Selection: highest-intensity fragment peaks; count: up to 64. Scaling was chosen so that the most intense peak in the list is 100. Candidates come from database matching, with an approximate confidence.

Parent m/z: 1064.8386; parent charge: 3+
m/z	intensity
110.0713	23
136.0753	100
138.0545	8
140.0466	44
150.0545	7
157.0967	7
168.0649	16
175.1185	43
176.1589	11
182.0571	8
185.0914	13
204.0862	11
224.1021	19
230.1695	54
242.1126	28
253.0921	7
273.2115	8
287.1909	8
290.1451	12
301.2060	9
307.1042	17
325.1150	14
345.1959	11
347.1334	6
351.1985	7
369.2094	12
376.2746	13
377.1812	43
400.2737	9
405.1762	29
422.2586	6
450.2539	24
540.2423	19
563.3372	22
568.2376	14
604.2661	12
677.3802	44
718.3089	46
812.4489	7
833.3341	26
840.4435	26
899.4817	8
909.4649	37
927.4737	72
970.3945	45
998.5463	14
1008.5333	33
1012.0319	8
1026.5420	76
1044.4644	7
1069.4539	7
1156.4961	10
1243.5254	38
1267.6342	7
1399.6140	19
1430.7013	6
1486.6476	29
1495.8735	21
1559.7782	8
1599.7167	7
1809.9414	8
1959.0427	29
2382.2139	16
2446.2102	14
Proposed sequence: [TMT6plex]-GYINYSVPSGYYLSGVSSVHDNGQEDR
Probability correct: 99%
Chemical formula: C137[13C]4H207N36[15N]O48
Bonds covered: 20 of 26
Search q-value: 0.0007
Order not fixed by the main ion series: P8-Y11, G15-V16, G23-E25
Interpreted peaks: {"110.0713": "immonium H", "136.0753": "immonium Y", "157.0967": "int(GV)", "175.1185": "y1+", "185.0914": "int(PS)", "224.1021": "int(PSG-H2O)", "230.1695": "whole tag", "242.1126": "int(PSG)", "253.0921": "int(HD)", "287.1909": "b1+", "290.1451": "y2+", "405.1762": "int(PSGY)", "422.2586": "a2+", "450.2539": "b2+", "563.3372": "b3+", "568.2376": "int(PSGYY)", "604.2661": "y5+", "677.3802": "b4+", "718.3089": "y6+", "812.4489": "a5+", "833.3341": "y7+", "840.4435": "b5+", "899.4817": "a6+", "909.4649": "b6-H2O+", "927.4737": "b6+", "970.3945": "y8+", "998.5463": "a7+", "1008.5333": "b7-H2O+", "1026.5420": "b7+", "1069.4539": "y9+", "1156.4961": "y10+", "1243.5254": "y11+", "1399.6140": "y13+", "1430.7013": "b11+", "1486.6476": "y14+", "1599.7167": "y15+"}

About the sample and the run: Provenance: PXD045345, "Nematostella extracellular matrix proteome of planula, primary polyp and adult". Species sampled: Nematostella vectensis. The sample: material: decellularized mesoglea (extracellular matrix). The digest was prepared with trypsin. Instrument used: Q Exactive.